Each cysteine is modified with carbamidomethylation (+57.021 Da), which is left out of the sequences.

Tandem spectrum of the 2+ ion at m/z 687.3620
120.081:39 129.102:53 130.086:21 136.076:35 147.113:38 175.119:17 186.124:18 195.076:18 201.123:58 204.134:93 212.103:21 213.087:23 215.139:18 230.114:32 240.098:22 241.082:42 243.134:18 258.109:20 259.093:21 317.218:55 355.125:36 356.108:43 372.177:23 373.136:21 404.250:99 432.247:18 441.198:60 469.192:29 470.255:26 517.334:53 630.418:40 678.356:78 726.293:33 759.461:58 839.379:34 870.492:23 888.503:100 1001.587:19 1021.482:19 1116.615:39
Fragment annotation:
ion	m/z
y1-H2O	129.10
y1-NH3	130.09
y1	147.11
y2-H2O	186.12
internal LS	201.12
y2	204.13
internal IE-CO	215.14
a2	230.11
b2-H2O	240.10
b2-NH3	241.08
internal IE	243.13
b2	258.11
internal EE	259.09
y3	317.22
b3-H2O	355.13
b3-NH3	356.11
internal IEE	372.18
b3	373.14
y4	404.25
b4-NH3	469.19
y5	517.33
y6	630.42
precursor-H2O++	678.36
b6-H2O	726.29
y7	759.46
b7-H2O	839.38
y8-H2O	870.49
y8	888.50
y9	1001.59
y10	1116.62
Peptide call: QEDIEELLSLGK
Estimated confidence: very high
Alternative assignments: none
Mods: none; Formula: C59H100N14O23; Calculated monoisotopic mass: 1372.7086 Da; Precursor error: +0.6 ppm; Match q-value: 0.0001; Observed mass: 1372.709 Da

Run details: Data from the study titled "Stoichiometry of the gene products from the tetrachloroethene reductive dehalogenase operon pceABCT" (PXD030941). This one is from Dehalobacter restrictus. Protein cleavage by trypsin. Instrument used: Orbitrap Exploris 480. Fragmentation used: HCD.